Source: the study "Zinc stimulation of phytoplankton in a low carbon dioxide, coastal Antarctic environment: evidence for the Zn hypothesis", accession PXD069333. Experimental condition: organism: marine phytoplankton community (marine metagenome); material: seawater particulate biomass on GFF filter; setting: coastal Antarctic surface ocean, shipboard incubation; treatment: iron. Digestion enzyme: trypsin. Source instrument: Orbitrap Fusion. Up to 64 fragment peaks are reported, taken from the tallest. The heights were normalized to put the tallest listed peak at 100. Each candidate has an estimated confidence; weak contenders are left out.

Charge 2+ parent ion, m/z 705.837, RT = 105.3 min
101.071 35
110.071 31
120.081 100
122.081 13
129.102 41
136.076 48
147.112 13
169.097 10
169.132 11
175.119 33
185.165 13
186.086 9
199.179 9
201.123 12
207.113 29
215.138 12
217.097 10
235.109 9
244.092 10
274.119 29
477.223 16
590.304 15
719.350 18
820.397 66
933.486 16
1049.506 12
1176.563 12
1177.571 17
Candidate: FSGADLTEIC[Propionamide]QR
Confidence: tentative
Alternatives: FSGADITEIC[Propionamide]QR - speculative
The sequence fits with Ile and with Leu.
Labelled peaks under the best match: 120.081 [Imm-F], 820.397 [y6], 101.071 [Imm-Q], 175.119 [y1], 207.113 [a2], 274.119 [b3-H2O], 719.350 [y5], 1177.571 [y10 iso1], 933.486 [y7], 477.223 [y3], 590.304 [y4], 1176.563 [y10], 215.138 [int(LT)], 244.092 [int(GAD)], 217.097 [b2-H2O], 235.109 [b2]